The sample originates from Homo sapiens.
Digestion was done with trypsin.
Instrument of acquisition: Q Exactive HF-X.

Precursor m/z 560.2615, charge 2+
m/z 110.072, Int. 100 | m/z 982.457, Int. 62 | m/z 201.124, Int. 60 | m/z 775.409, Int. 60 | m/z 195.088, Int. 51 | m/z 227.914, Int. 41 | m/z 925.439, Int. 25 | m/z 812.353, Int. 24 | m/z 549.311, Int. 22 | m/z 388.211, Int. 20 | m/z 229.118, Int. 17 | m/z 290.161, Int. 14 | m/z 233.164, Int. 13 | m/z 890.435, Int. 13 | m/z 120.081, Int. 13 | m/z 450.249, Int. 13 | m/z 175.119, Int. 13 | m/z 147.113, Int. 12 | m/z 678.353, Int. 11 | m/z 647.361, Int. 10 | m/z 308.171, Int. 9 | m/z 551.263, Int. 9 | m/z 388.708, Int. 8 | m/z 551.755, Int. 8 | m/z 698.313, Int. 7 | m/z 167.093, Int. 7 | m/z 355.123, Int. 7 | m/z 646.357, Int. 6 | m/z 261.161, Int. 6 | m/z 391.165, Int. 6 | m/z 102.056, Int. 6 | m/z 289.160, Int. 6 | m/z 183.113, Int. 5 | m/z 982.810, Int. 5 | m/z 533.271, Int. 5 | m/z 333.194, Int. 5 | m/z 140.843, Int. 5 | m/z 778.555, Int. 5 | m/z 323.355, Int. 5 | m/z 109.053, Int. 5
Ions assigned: y1+ +R at 175.12, y2+ +N at 289.16, y4+ +FI at 549.31, y5+ +C(+45.99) at 698.31, y6+ +N at 812.35, y7+ +I at 925.44, y8+ +G at 982.46, b2+ +HG at 195.09, b3+ +I at 308.17, b3-H2O+ at 290.16, a2+ at 167.09, precursor-H2O++ at 551.26, precursor-NH3++ at 551.76, FI-CO internal at 233.16, FI internal at 261.16, Imm-H at 110.07, Imm-F at 120.08
Suggested sequence: HGINC(+45.99)FINR
Confidence: near certain
Other possibilities: none found
Modified residues: methylthio (MMTS) blocking on C5
Chemical formula: C47H74N16O12S2
Theoretical neutral mass: 1118.5114 Da
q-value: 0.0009
Precursor neutral mass: 1118.508 Da